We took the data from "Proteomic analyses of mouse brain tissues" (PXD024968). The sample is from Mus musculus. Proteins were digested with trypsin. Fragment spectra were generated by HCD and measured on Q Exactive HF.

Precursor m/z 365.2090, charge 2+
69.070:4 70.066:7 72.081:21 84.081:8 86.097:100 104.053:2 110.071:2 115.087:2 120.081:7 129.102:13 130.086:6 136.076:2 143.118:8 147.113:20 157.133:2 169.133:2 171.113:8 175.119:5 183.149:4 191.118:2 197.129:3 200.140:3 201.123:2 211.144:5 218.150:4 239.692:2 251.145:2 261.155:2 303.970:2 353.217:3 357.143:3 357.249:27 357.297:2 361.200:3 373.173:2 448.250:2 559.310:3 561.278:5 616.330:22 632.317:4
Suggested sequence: IGSDPLK, 0.98
Formula: C32H56N8O11; Theoretical neutral mass: 728.4069 Da; Mass error: -4.7 ppm; Share of listed intensity explained: 72%; Taxon: Mus musculus; Measured neutral mass: 728.403 Da; Order taken from the database: S3-D4, P5-L6
Annotated peaks: immonium L/I at 86.10, y3 at 357.25, y6 at 616.33, y1 at 147.11, y1-H2O at 129.10, a2 at 143.12, immonium K-NH3 at 84.08, b2 at 171.11, immonium P at 70.07, y1-NH3 at 130.09, int. PL at 211.14, int. PL-CO at 183.15, int. GSDP at 357.14, y5 at 559.31, b4 at 373.17